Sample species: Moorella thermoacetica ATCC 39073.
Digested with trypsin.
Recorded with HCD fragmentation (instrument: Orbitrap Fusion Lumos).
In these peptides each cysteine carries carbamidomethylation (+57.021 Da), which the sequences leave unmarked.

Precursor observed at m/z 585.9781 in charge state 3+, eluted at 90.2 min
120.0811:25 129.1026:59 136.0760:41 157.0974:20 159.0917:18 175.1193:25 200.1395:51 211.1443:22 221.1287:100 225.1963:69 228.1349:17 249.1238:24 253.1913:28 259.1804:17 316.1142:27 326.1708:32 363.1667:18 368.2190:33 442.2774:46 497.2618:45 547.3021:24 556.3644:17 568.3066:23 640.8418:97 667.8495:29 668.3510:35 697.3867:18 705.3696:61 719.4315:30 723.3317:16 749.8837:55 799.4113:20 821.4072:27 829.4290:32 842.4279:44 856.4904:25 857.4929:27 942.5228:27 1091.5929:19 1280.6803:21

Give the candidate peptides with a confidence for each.
TFNLPLDLHGTPFQR
Conf.: 0.99

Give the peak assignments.
120.08 immonium F, 175.12 y1, 221.13 a2, 249.12 b2, 326.17 PLD internal, 363.17 b3, 547.30 y4, 640.84 y11^2, 697.39 y12^2, 705.37 y6, 842.43 y7, 1280.68 y11

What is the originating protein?
Methylated-DNA--protein-cysteine methyltransferase (Moth_1354, Q2RIS2), residues 79 to 93 (other genes whose proteins hold it: 1).

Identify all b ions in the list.
b2 and b3.

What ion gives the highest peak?
The m/z 221.1287 peak is a2, meaning the first 2 residues (TF), charge 1+, minus CO.